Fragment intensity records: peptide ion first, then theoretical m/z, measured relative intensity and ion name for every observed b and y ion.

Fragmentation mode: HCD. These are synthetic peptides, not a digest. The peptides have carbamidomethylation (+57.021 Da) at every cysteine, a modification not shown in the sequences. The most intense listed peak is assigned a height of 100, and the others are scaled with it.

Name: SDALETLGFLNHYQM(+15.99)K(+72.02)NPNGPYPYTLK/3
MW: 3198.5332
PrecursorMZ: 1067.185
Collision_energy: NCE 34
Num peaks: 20
147.113 21 y(1)
203.066 61 b(2)
260.197 10 y(2)
274.103 100 b(3)
361.245 24 y(3)
387.187 13 b(4)
516.230 6 b(5)
524.308 7 y(4)
617.278 5 b(6)
621.361 85 y(5)
784.424 5 y(6)
881.477 16 y(7)
938.498 34 y(8)
1052.541 10 y(9)
1133.552 4 y(18)++
1149.594 56 y(10)
1263.637 7 y(11)
1298.638 5 b(12)
1463.726 5 y(24)++
1463.753 5 y(12)

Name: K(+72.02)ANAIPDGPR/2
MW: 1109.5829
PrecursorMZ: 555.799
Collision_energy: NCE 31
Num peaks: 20
175.119 13 y(1)
271.140 1 y(5)++
272.160 31 b(2)
327.682 1 y(6)++
329.193 66 y(3)
334.192 2 b(6)++
363.201 1 y(7)++
386.203 24 b(3)
420.217 1 b(8)++
444.220 6 y(4)
455.741 1 y(9)++
457.241 41 b(4)
541.273 100 y(5)
570.325 7 b(5)
654.357 19 y(6)
725.394 21 y(7)
782.404 2 b(7)
839.426 62 b(8)
839.437 62 y(8)
910.474 28 y(9)

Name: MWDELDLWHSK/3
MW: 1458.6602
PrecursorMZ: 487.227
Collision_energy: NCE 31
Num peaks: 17
147.113 52 y(1)
234.145 21 y(2)
279.145 1 y(4)++
318.127 16 b(2)
335.687 2 y(5)++
371.204 100 y(3)
393.201 6 y(6)++
449.743 10 y(7)++
557.283 35 y(4)
562.197 8 b(4)
670.367 26 y(5)
675.281 10 b(5)
785.394 32 y(6)
898.478 10 y(7)
903.392 1 b(7)
1027.521 4 y(8)
1142.548 13 y(9)

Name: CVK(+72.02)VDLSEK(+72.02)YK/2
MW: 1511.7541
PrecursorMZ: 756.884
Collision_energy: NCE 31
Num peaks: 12
147.113 100 y(1)
310.176 18 y(2)
337.663 5 b(5)++
510.292 18 y(3)
527.277 1 y(8)++
639.335 15 y(4)
683.832 2 b(10)++
726.367 28 y(5)
839.451 42 y(6)
954.478 76 y(7)
1053.546 61 y(8)
1253.662 39 y(9)

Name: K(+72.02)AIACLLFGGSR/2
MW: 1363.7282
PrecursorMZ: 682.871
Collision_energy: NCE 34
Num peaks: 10
175.119 11 y(1)
262.151 2 y(2)
272.160 100 b(2)
319.172 5 y(3)
376.194 31 y(4)
385.245 85 b(3)
456.282 8 b(4)
523.262 44 y(5)
636.346 42 y(6)
749.430 35 y(7)

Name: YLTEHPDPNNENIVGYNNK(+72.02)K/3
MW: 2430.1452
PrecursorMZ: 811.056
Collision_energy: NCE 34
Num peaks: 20
147.113 11 y(1)
277.155 11 b(2)
347.229 17 y(2)
378.202 6 b(3)
461.272 21 y(3)
575.315 24 y(4)
591.265 5 b(10)++
644.304 20 b(5)
655.786 9 b(11)++
712.807 8 b(12)++
738.378 12 y(5)
795.400 100 y(6)
856.384 25 b(7)
894.468 81 y(7)
1007.552 10 y(8)
1067.479 18 b(9)
1121.595 13 y(9)
1181.522 20 b(10)
1310.565 11 b(11)
1424.608 25 b(12)

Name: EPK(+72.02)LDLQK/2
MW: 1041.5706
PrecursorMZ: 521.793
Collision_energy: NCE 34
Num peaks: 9
147.113 68 y(1)
275.171 32 y(2)
388.255 41 y(3)
408.745 11 y(6)++
427.219 4 b(3)
457.271 17 y(7)++
503.282 100 y(4)
616.366 92 y(5)
816.483 42 y(6)

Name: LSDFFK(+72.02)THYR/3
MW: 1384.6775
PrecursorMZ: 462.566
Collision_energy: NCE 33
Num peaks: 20
175.119 26 y(1)
201.123 11 b(2)
238.124 2 y(3)++
288.648 1 y(4)++
316.150 4 b(3)
338.182 33 y(2)
388.706 14 y(5)++
462.240 24 y(6)++
463.219 4 b(4)
475.241 38 y(3)
535.775 20 y(7)++
576.289 100 y(4)
593.288 7 y(8)++
606.290 1 b(9)++
610.287 1 b(5)
636.804 8 y(9)++
776.405 97 y(5)
923.473 75 y(6)
1070.542 17 y(7)
1185.569 1 y(8)

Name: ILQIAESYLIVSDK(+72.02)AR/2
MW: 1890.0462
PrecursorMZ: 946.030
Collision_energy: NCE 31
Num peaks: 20
175.119 88 y(1)
227.175 34 b(2)
246.156 4 y(2)
355.234 75 b(3)
446.272 22 y(3)
468.318 7 b(4)
539.355 4 b(5)
561.299 21 y(4)
648.331 57 y(5)
747.400 34 y(6)
860.484 32 y(7)
918.493 23 b(8)
973.568 65 y(8)
1031.577 6 b(9)
1136.631 53 y(9)
1223.663 53 y(10)
1243.730 5 b(11)
1352.706 29 y(11)
1423.743 100 y(12)
1536.827 29 y(13)

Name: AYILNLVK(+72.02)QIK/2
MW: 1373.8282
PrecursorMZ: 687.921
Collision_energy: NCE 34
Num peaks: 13
147.113 16 y(1)
235.108 100 b(2)
260.197 8 y(2)
348.192 31 b(3)
388.255 15 y(3)
461.276 2 b(4)
575.319 3 b(5)
588.372 54 y(4)
687.440 35 y(5)
800.524 25 y(6)
914.567 58 y(7)
1027.651 50 y(8)
1140.735 11 y(9)